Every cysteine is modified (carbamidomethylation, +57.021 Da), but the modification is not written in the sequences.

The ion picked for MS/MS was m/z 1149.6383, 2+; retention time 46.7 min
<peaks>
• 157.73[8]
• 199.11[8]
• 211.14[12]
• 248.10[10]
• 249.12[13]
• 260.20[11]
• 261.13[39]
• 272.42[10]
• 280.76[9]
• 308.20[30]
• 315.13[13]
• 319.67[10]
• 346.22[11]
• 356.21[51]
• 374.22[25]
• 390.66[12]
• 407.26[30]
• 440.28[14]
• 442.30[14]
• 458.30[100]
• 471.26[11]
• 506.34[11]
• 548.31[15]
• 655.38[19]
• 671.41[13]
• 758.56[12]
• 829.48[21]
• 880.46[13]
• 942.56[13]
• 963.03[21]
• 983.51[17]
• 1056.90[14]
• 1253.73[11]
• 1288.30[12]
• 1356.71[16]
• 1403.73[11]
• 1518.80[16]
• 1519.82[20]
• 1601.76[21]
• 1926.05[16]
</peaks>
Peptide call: no peptide assigned
Precursor neutral mass: 2297.262 Da

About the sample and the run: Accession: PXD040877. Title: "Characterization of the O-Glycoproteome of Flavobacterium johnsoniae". Sample from Flavobacterium johnsoniae UW101. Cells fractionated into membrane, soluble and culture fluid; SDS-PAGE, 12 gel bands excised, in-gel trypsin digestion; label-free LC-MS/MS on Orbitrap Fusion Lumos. The sample: strain: UW101; material: soluble fraction; extract: SDS-PAGE gel bands, trypsin digest. For digestion, trypsin was used. Acquired on Orbitrap Fusion Lumos.